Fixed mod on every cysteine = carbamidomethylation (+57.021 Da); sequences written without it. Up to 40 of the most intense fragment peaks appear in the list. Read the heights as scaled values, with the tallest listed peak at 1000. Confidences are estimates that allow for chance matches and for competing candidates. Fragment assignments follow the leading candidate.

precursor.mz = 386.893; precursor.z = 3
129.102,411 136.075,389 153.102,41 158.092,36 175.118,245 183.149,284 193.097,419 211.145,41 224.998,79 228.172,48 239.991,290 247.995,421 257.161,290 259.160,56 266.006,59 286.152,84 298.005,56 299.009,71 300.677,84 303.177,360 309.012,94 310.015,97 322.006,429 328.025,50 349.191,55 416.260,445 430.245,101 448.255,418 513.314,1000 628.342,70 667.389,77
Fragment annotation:
ion	m/z
y1 +R	175.118
y2 +Q	303.177
y3 +I	416.260
y4 +P	513.314
y4 2+	257.161
b3 +GYK	349.191
b4 +V	448.255
y1-NH3	158.092
y2-NH3	286.152
b4-H2O	430.245
b6-H2O	628.342
a2	193.097
int PI-CO	183.149
int PI	211.145
int KV	228.172
imm. Y	136.075
Ranking:
- GYKVPTPIQR (confidence 99%)
Chemical formula: C53H87N15O14
Bonds covered: 6 of 9
Protein's organism: Homo sapiens
Residues whose order the peaks leave open: G1-K3, P5-T6

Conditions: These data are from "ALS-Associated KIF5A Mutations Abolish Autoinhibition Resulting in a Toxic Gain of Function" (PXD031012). Species sampled: Homo sapiens. Conditions of this sample: strain: SK-N-AS; material: cell lysate; genotype: V5-KIF5A wild type; treatment: anti-V5 immunoprecipitation; time: 24 h after transfection; extract: V5 immunoprecipitate eluate; method: nanoLC C18, positive mode, DDA, Q Exactive. Digestion of the proteins employed trypsin.